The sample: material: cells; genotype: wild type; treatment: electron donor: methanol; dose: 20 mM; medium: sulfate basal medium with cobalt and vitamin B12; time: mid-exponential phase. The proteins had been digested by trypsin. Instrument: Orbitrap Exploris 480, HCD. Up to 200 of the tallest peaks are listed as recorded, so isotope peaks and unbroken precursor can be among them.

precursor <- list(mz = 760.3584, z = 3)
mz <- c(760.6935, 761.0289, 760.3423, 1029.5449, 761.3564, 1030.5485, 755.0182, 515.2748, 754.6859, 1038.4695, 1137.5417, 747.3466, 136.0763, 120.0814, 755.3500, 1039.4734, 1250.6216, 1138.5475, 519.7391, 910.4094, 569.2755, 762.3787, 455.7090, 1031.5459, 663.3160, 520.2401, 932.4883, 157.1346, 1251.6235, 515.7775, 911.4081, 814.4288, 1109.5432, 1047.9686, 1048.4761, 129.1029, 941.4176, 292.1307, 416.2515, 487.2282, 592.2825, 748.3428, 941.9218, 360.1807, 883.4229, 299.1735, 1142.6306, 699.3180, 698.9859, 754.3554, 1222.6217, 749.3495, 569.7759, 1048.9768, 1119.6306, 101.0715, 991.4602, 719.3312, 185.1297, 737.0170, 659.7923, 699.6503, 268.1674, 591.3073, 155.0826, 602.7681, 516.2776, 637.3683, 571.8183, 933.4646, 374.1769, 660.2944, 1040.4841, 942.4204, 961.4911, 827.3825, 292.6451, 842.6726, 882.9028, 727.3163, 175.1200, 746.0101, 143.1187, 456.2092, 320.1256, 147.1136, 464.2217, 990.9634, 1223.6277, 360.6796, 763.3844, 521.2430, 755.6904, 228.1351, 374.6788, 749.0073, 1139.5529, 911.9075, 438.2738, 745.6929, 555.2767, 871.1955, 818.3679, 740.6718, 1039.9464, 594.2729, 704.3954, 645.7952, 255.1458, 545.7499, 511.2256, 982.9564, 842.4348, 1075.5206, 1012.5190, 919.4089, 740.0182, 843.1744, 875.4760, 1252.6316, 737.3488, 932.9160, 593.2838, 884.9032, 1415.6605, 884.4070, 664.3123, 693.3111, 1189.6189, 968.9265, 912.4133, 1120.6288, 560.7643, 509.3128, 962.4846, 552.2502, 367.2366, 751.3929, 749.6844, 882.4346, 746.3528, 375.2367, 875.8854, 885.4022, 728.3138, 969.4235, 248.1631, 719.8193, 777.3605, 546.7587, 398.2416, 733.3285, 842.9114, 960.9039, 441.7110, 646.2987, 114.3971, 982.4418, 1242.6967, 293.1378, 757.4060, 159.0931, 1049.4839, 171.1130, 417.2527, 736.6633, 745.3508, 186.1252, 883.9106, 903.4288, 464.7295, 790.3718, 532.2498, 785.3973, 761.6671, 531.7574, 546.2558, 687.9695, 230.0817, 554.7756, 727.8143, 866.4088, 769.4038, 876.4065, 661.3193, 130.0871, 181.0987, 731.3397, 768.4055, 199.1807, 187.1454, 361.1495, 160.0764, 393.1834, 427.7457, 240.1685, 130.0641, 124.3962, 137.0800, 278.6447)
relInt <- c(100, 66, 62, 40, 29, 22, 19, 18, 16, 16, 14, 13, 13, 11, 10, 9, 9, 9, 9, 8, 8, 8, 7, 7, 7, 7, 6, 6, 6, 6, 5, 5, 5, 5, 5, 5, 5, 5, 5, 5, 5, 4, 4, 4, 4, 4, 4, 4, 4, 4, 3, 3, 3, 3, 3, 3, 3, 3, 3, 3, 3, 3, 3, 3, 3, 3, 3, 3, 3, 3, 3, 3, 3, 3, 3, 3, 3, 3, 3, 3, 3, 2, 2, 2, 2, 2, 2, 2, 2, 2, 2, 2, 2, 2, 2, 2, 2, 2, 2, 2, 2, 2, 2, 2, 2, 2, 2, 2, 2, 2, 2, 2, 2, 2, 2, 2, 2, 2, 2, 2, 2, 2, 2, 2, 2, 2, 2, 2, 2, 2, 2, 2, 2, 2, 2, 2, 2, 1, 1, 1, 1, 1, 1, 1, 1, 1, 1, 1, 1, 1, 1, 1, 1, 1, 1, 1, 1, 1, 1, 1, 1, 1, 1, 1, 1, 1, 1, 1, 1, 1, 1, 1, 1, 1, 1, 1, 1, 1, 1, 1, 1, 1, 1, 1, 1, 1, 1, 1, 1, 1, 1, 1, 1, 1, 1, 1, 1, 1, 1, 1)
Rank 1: ALNVNNTVPENNFGLEGWPR with a calcium ion in place of two protons (+37.947 Da) (unlocalised) (prob. 90%)
Protein match: EF-hand domain-containing protein (C3Y92_17235, A0A4P6HNR4); Location: 176-195; Measured neutral mass: 2278.053 Da
Assignments: {"120.08": "imm F", "157.13": "a2", "159.09": "imm W", "175.12": "y1", "185.13": "b2", "255.15": "y2-NH3", "299.17": "b3", "398.24": "b4", "515.27": "y4", "516.28": "y4 isotope", "698.99": "y18³⁺", "699.32": "y18³⁺ isotope", "699.65": "y18³⁺ 2nd isotope", "727.32": "y12²⁺", "727.81": "y12²⁺ isotope", "728.31": "y12²⁺ 2nd isotope", "754.36": "precursor-H2O³⁺", "754.69": "precursor-NH3³⁺", "755.02": "precursor-NH3³⁺ isotope", "755.35": "precursor-NH3³⁺ 2nd isotope", "755.69": "precursor-NH3³⁺ 3rd isotope", "757.41": "y6", "814.43": "y7", "818.37": "y14-H2O²⁺", "827.38": "y14²⁺", "875.89": "y15-NH3²⁺", "884.41": "y15²⁺", "884.90": "y15²⁺ isotope", "885.40": "y15²⁺ 2nd isotope", "932.92": "y16-NH3²⁺", "941.42": "y16²⁺", "941.92": "y16²⁺ isotope", "942.42": "y16²⁺ 2nd isotope", "961.49": "y8", "982.44": "y17-NH3²⁺", "990.96": "y17²⁺", "991.46": "y17²⁺ isotope", "1047.97": "y18²⁺", "1048.48": "y18²⁺ isotope", "1048.98": "y18²⁺ 2nd isotope", "1049.48": "y18²⁺ 3rd isotope", "1075.52": "y9"}